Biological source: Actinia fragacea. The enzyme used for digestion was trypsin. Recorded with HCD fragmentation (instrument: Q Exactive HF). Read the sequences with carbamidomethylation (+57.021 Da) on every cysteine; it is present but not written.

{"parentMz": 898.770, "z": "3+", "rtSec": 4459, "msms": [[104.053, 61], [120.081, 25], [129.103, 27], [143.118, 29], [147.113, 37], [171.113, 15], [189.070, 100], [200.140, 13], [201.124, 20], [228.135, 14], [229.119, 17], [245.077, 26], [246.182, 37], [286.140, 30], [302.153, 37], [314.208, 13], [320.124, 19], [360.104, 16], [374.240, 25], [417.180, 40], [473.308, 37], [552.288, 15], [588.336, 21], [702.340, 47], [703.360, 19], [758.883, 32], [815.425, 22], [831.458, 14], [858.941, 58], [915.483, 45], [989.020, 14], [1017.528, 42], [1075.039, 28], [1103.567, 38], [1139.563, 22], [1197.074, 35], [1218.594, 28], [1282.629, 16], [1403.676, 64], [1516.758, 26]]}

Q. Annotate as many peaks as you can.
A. immonium M = 104.053; immonium F = 120.081; y1-H2O = 129.103; internal-GI-CO = 143.118; y1 = 147.113; internal-GI = 171.113; b2 = 189.070; internal-VQ-CO = 200.140; internal-LS = 201.124; internal-VQ = 228.135; internal-ID = 229.119; internal-DE = 245.077; y2 = 246.182; internal-GID = 286.140; b3 = 302.153; internal-LSL = 314.208; internal-DGF = 320.124; internal-DED = 360.104; y3 = 374.240; b4 = 417.180; y4 = 473.308; y10 2+ = 552.288; y5 = 588.336; y13 2+ = 702.340; y6 = 703.360; y14 2+ = 758.883; y15 2+ = 815.425; y7 = 831.458; y16 2+ = 858.941; y17 2+ = 915.483; y18 2+ = 989.020; y19 2+ = 1017.528; y20 2+ = 1075.039; y10 = 1103.567; y21 2+ = 1139.563; y22 2+ = 1197.074; y11 = 1218.594; y13 = 1403.676; y14 = 1516.758

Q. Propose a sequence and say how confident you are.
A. MGIDEDGFLSLLGQDGSQKDDVQVK 0.99

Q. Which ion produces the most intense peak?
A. What appears at m/z 189.070 is b2, namely the first 2 residues (MG), charge 1+.

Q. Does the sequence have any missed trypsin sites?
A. 1, namely after K19.

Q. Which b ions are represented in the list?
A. b2, b3 and b4.

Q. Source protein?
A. Eukaryotic translation initiation factor 5A (LOC116291404, A0A6P8HHL6, Actinia tenebrosa), residues 90 to 114.